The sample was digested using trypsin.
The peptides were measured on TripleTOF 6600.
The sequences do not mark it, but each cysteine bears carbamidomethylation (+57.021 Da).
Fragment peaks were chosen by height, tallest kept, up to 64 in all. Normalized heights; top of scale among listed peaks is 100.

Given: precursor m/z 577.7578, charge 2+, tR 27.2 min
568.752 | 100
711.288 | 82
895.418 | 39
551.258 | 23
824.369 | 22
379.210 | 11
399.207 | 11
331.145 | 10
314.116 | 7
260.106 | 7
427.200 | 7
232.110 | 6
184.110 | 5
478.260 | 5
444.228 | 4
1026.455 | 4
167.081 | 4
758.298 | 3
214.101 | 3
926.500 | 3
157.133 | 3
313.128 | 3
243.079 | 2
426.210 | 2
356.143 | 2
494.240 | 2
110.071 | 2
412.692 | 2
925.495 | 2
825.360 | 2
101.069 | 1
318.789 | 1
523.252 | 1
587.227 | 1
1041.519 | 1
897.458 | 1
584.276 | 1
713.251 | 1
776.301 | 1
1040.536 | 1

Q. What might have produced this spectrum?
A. QMAICGDFGR
P(correct): 0.99

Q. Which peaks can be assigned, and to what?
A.
ion	m/z
a2	232.110
b2-17	243.079
b2	260.106
b3-18	313.128
b3-17	314.116
b3	331.145
y6^2+	356.143
y3	379.210
y7^2+	412.692
b4-18	426.210
b4-17	427.200
b4	444.228
y4	494.240
y5	551.258
precursor-18^2+	568.752
b5-17	587.227
y6	711.288
b7-18	758.298
b7	776.301
y7	824.369
y8	895.418
y9	1026.455

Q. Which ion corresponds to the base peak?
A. m/z 568.752 represents precursor-18^2+, namely the whole peptide after loss of water.